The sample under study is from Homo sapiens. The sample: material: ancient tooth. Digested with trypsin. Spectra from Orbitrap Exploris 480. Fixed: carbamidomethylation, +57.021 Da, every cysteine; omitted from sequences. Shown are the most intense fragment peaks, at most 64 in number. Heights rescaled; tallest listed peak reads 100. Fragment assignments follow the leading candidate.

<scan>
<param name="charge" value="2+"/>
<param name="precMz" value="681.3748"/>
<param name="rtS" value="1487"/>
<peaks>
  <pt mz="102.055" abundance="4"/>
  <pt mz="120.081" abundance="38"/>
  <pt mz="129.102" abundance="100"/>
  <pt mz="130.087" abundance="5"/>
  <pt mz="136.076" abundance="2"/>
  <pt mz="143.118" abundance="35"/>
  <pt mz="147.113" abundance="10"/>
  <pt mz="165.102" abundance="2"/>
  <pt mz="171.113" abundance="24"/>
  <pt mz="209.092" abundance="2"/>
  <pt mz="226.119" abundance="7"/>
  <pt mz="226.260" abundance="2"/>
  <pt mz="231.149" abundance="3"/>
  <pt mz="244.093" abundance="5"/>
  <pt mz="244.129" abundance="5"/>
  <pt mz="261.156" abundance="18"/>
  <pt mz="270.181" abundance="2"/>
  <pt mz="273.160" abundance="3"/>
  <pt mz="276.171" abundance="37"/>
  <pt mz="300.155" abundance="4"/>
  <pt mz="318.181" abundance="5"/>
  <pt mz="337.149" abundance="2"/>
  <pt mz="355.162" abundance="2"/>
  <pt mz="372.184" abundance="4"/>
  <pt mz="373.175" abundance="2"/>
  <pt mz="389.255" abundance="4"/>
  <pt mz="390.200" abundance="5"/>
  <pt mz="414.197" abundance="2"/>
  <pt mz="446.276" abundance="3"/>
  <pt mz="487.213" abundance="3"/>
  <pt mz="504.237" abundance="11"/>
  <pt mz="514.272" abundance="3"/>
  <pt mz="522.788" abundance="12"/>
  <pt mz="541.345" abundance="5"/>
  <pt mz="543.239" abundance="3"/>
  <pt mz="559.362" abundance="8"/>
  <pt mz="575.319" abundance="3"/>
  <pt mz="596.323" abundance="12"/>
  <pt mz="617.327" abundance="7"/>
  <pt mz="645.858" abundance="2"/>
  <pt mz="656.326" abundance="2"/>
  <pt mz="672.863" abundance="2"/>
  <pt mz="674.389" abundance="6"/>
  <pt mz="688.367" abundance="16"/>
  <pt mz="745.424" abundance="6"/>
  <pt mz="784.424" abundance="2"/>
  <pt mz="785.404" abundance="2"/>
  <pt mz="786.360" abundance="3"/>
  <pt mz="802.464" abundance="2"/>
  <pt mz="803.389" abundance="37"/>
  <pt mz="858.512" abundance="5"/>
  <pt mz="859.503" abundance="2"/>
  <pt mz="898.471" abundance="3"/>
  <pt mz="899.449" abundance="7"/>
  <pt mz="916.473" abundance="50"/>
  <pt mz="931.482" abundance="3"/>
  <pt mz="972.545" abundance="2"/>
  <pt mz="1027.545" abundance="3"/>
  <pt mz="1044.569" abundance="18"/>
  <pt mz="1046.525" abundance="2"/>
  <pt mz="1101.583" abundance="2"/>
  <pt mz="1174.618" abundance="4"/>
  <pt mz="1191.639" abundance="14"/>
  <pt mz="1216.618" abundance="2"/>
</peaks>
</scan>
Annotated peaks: 147.113 (y1) | 261.156 (y2) | 390.200 (y3) | 504.237 (y4) | 617.327 (y5) | 688.367 (y6) | 803.389 (y7) | 916.473 (y8) | 1044.569 (y9) | 522.788 (y9++) | 1191.639 (y10) | 596.323 (y10++) | 645.858 (y11++) | 171.113 (b2) | 318.181 (b3) | 446.276 (b4) | 559.362 (b5) | 674.389 (b6) | 745.424 (b7) | 858.512 (b8) | 972.545 (b9) | 129.102 (y1-H2O) | 130.087 (y1-NH3) | 244.129 (y2-NH3) | 372.184 (y3-H2O) | 373.175 (y3-NH3) | 487.213 (y4-NH3) | 786.360 (y7-NH3) | 898.471 (y8-H2O) | 899.449 (y8-NH3) | 1027.545 (y9-NH3) | 514.272 (y9-NH3++) | 1174.618 (y10-NH3) | 541.345 (b5-H2O) | 143.118 (a2) | 672.863 (parent-NH3++) | 244.093 (int. NE) | 276.171 (int. FK) | 300.155 (int. IDA) | 389.255 (int. FKI) | 414.197 (int. DALN) | 102.055 (imm E) | 120.081 (imm F)
Best match: AVFKIDALNENK, probability 0.99
Mods: none; Elemental formula: C61H100N16O19; Theoretical neutral mass: 1360.7351 Da; Explained intensity: 91%; Cleavages seen: 11 of 11; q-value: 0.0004; Measured neutral mass: 1360.735 Da; Order taken from the database: none